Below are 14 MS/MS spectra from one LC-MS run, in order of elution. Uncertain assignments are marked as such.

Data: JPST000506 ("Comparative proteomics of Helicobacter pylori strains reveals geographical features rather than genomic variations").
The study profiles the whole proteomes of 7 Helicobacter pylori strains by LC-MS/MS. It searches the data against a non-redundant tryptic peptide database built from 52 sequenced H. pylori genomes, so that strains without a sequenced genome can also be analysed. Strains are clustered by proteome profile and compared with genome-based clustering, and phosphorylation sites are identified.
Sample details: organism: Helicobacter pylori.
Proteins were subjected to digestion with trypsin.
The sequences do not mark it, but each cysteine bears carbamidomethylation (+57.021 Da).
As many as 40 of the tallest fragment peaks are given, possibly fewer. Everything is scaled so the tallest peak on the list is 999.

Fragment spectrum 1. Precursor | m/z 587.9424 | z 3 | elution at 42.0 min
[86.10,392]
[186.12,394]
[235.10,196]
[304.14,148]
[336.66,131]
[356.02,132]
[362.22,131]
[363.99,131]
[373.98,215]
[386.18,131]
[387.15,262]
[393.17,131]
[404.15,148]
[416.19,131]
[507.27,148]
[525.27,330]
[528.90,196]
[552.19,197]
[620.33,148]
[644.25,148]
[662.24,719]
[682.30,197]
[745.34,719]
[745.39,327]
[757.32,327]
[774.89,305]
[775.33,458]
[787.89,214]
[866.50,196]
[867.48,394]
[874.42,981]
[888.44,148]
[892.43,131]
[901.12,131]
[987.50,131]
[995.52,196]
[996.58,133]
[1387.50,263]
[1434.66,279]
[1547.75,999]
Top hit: M(ox)QQEEIIEGYYGASK
Estimated probability: 0.90
Chemical formula: C76H116N18O28S
Explained peaks:
imm(L/I) 86.10
internal QEE 387.15
y5 525.27
b5 662.24
y7 745.34
b6-H2O 757.32
b6 775.33

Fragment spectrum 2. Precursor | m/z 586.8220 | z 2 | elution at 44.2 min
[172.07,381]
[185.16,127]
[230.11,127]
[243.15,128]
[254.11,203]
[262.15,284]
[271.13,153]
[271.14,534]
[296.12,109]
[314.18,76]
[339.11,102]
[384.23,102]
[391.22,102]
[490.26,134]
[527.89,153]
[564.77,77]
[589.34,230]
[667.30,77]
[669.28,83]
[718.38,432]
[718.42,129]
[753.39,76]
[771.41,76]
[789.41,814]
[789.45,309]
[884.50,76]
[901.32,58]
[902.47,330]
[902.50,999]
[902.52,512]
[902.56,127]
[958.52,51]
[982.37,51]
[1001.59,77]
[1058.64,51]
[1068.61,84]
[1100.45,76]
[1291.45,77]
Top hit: NGVLAEVVESR
Estimated probability: 0.99
Chemical formula: C49H85N15O18
Explained peaks:
b2 172.07
a3 243.15
b3-NH3 254.11
y2 262.15
b3 271.14
b4 384.23
y4 490.26
y5 589.34
y6 718.38
y7-H2O 771.41
y7 789.41
y8-H2O 884.50
y8 902.50

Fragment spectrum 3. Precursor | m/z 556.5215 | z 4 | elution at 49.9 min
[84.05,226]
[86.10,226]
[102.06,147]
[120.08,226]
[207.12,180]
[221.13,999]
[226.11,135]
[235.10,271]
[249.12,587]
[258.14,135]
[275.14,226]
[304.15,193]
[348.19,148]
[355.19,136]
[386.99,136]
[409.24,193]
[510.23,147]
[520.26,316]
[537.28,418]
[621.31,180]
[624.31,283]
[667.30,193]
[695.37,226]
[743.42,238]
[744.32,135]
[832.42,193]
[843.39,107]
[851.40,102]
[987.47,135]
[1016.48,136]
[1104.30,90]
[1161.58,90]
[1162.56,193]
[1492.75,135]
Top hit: TFVASSVTNHYFSSASQSFR
Estimated probability: 0.90
Chemical formula: C99H143N27O32
Explained peaks:
imm(F) 120.08
a2 221.13
internal VAS 258.14
b3 348.19
y5 624.31
y8-H2O 851.40
y9 1016.48

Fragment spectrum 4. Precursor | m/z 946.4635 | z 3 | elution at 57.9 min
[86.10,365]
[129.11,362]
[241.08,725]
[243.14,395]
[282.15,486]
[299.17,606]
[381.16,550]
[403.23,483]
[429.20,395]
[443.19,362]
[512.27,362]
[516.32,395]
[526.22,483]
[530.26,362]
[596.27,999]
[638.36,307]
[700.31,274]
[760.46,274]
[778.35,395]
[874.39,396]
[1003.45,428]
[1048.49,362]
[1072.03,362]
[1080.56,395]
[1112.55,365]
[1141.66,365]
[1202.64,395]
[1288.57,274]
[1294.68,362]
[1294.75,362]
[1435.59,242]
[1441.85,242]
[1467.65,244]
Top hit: EGLENAQESM(ox)QYFHQETGLLLNAAK
Estimated probability: 0.60
Also possible: another sequence or form - 0.40
Explained peaks:
imm(L/I) 86.10
b3-H2O 282.15
y4 403.23
b4 429.20
internal ENAQ 443.19
y5 516.32
b5-NH3 526.22
b6-H2O 596.27
y18²⁺ 1048.49
y19²⁺ 1112.55

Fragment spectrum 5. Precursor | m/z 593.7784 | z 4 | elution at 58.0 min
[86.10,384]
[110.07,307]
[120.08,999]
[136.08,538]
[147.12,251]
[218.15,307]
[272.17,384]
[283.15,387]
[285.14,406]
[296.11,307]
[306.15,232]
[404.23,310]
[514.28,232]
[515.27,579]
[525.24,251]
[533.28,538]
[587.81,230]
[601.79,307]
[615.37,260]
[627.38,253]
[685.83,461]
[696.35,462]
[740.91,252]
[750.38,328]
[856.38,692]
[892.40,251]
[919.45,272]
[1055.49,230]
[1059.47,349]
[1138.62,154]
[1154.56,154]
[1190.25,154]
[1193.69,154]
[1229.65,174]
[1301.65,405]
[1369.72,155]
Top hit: FYGHINWHFVSQCYEWAK
Estimated probability: 0.90
Chemical formula: C114H146N28O27S
Explained peaks:
imm(L/I) 86.10
imm(H) 110.07
imm(F) 120.08
imm(Y) 136.08
y2 218.15
a2 283.15
internal HF 285.14
y3 404.23
y4-H2O 515.27
y4 533.28
b9²⁺ 601.79
b11-H2O²⁺ 685.83
y5 696.35
y6 856.38
b8 1055.49
b10 1301.65

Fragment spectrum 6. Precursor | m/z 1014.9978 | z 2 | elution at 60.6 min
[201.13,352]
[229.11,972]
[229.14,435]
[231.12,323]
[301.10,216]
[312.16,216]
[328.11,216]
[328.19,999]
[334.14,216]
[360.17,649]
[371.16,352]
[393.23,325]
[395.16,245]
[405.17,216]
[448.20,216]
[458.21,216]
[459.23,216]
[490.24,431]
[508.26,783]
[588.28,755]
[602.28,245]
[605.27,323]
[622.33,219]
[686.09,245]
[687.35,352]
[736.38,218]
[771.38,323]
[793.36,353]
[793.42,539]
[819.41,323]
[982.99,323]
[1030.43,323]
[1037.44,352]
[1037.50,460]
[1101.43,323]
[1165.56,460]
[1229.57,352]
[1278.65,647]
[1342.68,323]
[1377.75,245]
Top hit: DLVMEVIKEDGIDSYM(ox)R
Estimated probability: 0.90
Chemical formula: C86H141N21O31S2
Explained peaks:
a2 201.13
b3 328.19
b4 459.23
y4-CH4SO 508.26
b5 588.28
b6 687.35
parent-CH4SO²⁺ 982.99
y10-CH4SO 1165.56
y10 1229.57
b12 1342.68

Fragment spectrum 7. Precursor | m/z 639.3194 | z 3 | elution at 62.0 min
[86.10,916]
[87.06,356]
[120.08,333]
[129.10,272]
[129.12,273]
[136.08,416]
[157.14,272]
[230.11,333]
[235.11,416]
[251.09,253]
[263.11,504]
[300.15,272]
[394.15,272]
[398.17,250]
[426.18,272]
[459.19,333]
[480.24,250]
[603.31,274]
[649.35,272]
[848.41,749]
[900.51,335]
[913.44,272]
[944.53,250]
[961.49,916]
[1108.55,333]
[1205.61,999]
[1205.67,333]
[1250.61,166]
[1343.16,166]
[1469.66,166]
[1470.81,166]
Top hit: ALDFYTPFLNEAYSHK
Estimated probability: 0.60
Also possible: another sequence or form - 0.40
Explained peaks:
imm(L/I) 86.10
imm(N) 87.06
imm(Y) 136.08
y10²⁺ 603.31
y8 961.49
y9 1108.55
y10 1205.61

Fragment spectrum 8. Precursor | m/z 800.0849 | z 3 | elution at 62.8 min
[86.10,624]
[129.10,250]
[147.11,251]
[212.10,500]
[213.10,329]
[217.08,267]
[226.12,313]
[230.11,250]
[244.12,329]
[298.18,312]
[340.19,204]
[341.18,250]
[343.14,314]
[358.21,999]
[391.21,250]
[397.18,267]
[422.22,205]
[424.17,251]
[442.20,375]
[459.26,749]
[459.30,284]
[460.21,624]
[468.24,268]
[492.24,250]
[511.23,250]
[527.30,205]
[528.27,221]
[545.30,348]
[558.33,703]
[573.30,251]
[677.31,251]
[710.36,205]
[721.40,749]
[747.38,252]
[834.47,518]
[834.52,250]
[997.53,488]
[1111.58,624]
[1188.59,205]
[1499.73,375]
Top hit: GSSEVLTTLNEGVNYLYVTPNK
Estimated probability: 0.90
Chemical formula: C106H168N26O37
Explained peaks:
imm(L/I) 86.10
y1-H2O 129.10
y1 147.11
internal PN 212.10
internal SE 217.08
y3-NH3 341.18
y3 358.21
b5-H2O 442.20
y4 459.26
y5 558.33
b6 573.30
y13-NH3²⁺ 747.38
y7 834.47
y8 997.53
y9 1111.58
b12 1188.59

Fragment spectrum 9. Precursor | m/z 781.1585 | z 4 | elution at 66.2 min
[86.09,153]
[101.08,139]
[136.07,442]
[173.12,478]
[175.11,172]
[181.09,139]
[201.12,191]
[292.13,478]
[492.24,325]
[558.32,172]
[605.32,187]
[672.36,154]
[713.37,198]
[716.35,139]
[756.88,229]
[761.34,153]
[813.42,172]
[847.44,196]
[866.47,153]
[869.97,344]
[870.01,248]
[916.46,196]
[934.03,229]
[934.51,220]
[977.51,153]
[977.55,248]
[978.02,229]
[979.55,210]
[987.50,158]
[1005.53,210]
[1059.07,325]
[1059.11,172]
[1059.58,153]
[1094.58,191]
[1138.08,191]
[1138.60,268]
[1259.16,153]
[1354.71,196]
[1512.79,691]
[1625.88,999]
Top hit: TVYQLNQSAYSQLLSATQELGHNPFRR
Estimated probability: 0.90
Chemical formula: C137H213N41O43
Explained peaks:
imm(L/I) 86.09
imm(Y) 136.07
a2 173.12
b4 492.24
y4-NH3 558.32
b5 605.32
y5-NH3 672.36
y12²⁺ 713.37
y13²⁺ 756.88
y14²⁺ 813.42
b7 847.44
y15²⁺ 869.97
b8-H2O 916.46
y17²⁺ 977.51
y17²⁺+i 978.02
b9-H2O 987.50
y18²⁺ 1059.07
y19²⁺ 1094.58
y20²⁺ 1138.08
y22²⁺ 1259.16
y11 1354.71
y13 1512.79
y14 1625.88

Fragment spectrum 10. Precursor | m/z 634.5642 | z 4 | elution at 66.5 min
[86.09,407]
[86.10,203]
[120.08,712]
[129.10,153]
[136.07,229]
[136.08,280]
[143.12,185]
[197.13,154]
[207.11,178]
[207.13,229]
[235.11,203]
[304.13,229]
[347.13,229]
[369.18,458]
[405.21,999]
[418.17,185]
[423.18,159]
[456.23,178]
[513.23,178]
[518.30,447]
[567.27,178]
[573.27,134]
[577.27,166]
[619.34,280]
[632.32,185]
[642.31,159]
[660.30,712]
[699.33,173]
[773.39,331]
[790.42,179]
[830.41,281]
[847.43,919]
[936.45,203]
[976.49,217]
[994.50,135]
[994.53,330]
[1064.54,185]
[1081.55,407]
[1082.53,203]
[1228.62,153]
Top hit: GIPVGDSGFIYNSFSFGGNTLTER
Estimated probability: 0.90
Chemical formula: C114H167N29O37
Explained peaks:
imm(F) 120.08
a2 143.12
internal SF 235.11
internal PVGD 369.18
y3 405.21
internal PVGDSG 513.23
y5 619.34
y7-NH3 773.39
b9 830.41
y8 847.43
y9-H2O 976.49
y9 994.50

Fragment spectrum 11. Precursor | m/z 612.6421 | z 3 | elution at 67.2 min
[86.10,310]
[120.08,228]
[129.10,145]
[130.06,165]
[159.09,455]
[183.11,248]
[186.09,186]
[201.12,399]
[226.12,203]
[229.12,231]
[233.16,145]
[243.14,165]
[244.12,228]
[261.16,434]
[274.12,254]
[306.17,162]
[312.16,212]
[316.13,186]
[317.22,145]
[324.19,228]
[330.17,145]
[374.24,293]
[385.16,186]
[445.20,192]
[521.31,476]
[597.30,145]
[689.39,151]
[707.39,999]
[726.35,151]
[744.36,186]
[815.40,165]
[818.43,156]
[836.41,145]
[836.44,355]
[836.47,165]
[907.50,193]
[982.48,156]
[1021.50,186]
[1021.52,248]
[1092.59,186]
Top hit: EVLESWANAEWFLNK
Estimated probability: 0.99
Chemical formula: C86H122N20O25
Explained peaks:
imm(L/I) 86.10
imm(F) 120.08
imm(W) 159.09
internal AN 186.09
a2 201.12
b2 229.12
y2 261.16
internal SW 274.12
b3-H2O 324.19
y3 374.24
y4 521.31
y5 707.39
b6-H2O 726.35
b6 744.36
b7 815.40
y6-H2O 818.43
y6 836.44
y8 1021.52

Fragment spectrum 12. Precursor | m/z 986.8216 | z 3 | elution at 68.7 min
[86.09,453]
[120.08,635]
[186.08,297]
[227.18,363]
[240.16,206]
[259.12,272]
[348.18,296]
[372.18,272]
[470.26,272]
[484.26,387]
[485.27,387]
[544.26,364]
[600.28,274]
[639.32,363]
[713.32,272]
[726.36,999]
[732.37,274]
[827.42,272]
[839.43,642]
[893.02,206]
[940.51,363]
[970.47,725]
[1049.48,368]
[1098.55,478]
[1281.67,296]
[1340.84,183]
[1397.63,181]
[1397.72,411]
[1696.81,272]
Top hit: LLEELDNIANTTSFNGQQMLSGSFSNK
Estimated probability: 0.90
Chemical formula: C126H200N34O46S
Explained peaks:
imm(F) 120.08
b2 227.18
y3 348.18
b4 485.27
y6 639.32
y7 726.36
b7 827.42
y8 839.43
b8 940.51
y9 970.47
y10 1098.55
y13 1397.63

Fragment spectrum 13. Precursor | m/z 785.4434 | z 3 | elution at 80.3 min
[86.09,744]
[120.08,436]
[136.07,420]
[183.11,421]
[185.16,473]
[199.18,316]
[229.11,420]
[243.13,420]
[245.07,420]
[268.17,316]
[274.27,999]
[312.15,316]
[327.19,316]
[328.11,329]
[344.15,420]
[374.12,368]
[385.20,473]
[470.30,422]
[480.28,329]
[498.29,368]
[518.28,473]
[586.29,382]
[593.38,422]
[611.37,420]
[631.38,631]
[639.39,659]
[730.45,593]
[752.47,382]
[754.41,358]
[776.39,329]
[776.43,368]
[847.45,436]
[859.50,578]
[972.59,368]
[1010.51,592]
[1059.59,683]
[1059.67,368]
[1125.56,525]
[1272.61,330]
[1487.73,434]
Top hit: EALALIIVDEEVSLEVLEELK
Estimated probability: 0.90
Chemical formula: C106H180N22O37
Explained peaks:
b4 385.20
b5-H2O 480.28
b5 498.29
y4 518.28
b6 611.37
y9 1059.59

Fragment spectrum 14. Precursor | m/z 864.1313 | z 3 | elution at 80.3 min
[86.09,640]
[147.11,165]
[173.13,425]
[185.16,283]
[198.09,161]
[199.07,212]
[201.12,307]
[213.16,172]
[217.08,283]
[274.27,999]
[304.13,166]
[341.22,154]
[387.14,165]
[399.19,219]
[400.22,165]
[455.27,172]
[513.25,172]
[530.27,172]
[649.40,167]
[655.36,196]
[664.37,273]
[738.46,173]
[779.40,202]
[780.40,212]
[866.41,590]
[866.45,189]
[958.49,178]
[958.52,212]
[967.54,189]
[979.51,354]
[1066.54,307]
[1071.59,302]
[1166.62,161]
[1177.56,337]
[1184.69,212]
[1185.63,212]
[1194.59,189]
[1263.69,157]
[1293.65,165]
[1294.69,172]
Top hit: SLSEIEANINILVQSISDTSESIK
Estimated probability: 0.90
Chemical formula: C110H188N28O43
Explained peaks:
a2 173.13
internal INI 341.22
b4-H2O 399.19
b5 530.27
y8 866.41
y9 979.51
y10 1066.54
b11-H2O 1166.62
y11-NH3 1177.56
y11 1194.59
y12 1293.65